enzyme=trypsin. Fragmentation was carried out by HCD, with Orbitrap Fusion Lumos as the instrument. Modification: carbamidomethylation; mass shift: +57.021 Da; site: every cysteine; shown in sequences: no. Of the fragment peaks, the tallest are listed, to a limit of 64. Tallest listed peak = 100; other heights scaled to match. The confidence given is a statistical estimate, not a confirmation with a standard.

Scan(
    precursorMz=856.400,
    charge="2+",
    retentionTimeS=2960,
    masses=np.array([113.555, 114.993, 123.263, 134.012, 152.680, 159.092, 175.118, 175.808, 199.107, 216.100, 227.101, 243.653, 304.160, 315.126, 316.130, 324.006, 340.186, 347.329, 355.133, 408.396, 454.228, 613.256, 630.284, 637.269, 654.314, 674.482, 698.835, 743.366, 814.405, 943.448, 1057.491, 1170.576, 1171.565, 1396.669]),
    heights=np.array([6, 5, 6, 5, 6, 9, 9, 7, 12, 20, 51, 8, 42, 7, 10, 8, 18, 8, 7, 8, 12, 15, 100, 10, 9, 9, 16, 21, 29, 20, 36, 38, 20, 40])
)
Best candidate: WEPELNEAIPNDER
P(correct): 99%
PTMs: none
Elemental formula: C74H110N20O27
Calculated monoisotopic mass: 1710.7849 Da
Backbone bonds with an ion: 9 of 13
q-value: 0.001
Stretches of unproven order: W1-E2, P3-E4, P10-D12
Peak identities:
mz,ion
630.28,y5
227.10,int. EP
304.16,y2
1396.67,y12
1170.58,y10
1057.49,y9
814.41,y7
743.37,y6
943.45,y8
340.19,int. PEL
698.84,y12^2+
613.26,y5-NH3
454.23,int. PELN
199.11,int. EP-CO
316.13,b2
175.12,y1
159.09,imm W